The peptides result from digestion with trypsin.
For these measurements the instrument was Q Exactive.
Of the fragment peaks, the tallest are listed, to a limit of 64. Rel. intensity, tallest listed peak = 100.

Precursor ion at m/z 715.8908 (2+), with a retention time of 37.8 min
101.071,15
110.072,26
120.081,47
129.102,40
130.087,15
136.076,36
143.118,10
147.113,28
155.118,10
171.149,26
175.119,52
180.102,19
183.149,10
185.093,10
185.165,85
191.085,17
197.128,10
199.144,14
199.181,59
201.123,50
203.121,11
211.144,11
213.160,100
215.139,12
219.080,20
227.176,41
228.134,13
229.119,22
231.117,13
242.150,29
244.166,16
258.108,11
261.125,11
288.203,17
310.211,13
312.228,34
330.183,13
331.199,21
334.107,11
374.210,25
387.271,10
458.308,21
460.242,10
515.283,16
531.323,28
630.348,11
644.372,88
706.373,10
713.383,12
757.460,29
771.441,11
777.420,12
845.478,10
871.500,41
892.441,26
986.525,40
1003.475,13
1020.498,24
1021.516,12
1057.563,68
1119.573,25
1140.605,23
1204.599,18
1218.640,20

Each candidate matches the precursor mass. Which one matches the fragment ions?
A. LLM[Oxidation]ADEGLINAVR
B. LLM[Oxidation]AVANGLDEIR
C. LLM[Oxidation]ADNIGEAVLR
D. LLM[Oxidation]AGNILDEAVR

Answer: C, LLM[Oxidation]ADNIGEAVLR.

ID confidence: 0.99
Peak identities: {"644.372": "y6", "1057.563": "y10", "199.181": "a2", "175.119": "y1", "871.500": "y8", "227.176": "b2", "986.525": "y9", "757.460": "y7", "374.210": "b3", "1140.605": "y11-CH4SO", "458.308": "y4", "1204.599": "y11", "288.203": "y2", "310.211": "b3-CH4SO", "258.108": "int GEA", "334.107": "int M[Oxidation]AD", "387.271": "y3"}